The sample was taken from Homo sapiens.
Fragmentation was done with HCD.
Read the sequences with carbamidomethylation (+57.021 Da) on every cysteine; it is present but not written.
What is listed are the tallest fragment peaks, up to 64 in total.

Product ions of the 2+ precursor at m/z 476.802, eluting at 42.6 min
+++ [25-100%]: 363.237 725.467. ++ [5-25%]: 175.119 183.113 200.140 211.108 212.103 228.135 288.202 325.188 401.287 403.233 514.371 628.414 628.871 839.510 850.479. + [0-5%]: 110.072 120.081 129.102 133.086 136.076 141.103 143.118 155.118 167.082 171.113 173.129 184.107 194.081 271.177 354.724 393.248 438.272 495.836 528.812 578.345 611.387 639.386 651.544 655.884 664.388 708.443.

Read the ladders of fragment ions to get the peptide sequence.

The precursor ion (m/z 476.802, charge 2+) has a neutral mass of 951.589 Da.

Stepping through the y ions from the C-terminus, beginning from water plus a proton (19.018):
y1 175.119: +156.101 = R
y2 288.202: +113.083 = L/I
y3 401.287: +113.085 = L/I
y4 514.371: +113.084 = L/I
y5 628.414: +114.043 = N
y6 725.467: +97.053 = P
y7 839.510: +114.043 = N
MH+ minus the last y ion: 113.09 = L/I

The b series goes from the N-terminus, and its starting value is a proton (1.007):
b2 228.135: +227.128 = a gap, perhaps A + R, or L/I + N, or Q + V
b3 325.188: +97.053 = P

The match is the peptide LNPNLILR. Its calculated mass is 951.587 Da. The ladders do not distinguish L from I.

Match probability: 0.99
Matched peaks:
175.119: y1
288.202: y2
401.287: y3
514.371: y4
628.414: y5
725.467: y6
363.237: y6^2
839.510: y7
228.135: b2
325.188: b3
271.177: y2-NH3
611.387: y5-NH3
708.443: y6-NH3
354.724: y6-NH3^2
211.108: b2-NH3
200.140: a2
184.107: internal NP-CO
212.103: internal NP
438.272: internal PNLI